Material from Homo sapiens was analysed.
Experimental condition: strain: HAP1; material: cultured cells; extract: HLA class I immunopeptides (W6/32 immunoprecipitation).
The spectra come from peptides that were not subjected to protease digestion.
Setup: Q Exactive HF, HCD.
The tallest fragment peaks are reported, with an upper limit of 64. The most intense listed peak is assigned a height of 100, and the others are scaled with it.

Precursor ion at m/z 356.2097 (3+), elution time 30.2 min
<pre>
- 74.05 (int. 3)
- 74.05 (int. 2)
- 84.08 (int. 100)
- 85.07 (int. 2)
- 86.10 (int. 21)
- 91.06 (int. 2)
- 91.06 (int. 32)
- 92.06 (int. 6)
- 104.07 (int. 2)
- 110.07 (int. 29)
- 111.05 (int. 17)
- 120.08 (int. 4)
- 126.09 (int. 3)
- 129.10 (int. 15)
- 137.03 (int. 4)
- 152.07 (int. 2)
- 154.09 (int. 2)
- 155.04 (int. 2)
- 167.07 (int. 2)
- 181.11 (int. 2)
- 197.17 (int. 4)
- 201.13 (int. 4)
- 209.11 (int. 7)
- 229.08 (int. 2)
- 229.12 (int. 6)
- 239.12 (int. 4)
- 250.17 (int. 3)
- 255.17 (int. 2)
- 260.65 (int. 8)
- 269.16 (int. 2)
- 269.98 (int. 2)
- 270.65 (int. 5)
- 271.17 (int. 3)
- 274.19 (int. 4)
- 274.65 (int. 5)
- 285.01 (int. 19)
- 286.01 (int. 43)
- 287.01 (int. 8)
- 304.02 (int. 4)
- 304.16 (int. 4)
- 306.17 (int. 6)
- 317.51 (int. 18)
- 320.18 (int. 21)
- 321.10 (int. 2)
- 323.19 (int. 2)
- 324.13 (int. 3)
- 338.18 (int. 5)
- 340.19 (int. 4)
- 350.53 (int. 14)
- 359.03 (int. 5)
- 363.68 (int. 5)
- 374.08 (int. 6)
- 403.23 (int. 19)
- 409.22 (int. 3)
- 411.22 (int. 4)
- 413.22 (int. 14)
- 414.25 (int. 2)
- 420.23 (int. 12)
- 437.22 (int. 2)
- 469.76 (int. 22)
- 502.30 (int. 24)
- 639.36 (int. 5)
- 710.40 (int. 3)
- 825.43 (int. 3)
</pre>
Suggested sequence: KLDAHVERV [99%]
Modified residues: none
Chemical formula: C46H79N15O14
Monoisotopic mass: 1065.5931 Da
Intensity explained: 50%
Bonds covered: 7 of 8
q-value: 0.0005
Protein match: Peroxisomal ATPase PEX1 (PEX1, O43933)
Position in protein: 619-627
Annotation: 84.08 = imm(K-17), 110.07 = imm(H), 502.30 = y4, 469.76 = y8^2, 320.18 = y5^2, 86.10 = imm(L/I), 403.23 = y3, 413.22 = y7^2, 350.53 = p-17^3, 274.65 = b5-17^2, 639.36 = y5, 340.19 = b3-17, 411.22 = b4-17, 274.19 = y2, 710.40 = y6, 825.43 = y7, 324.13 = int. DAH, 437.22 = int. LDAH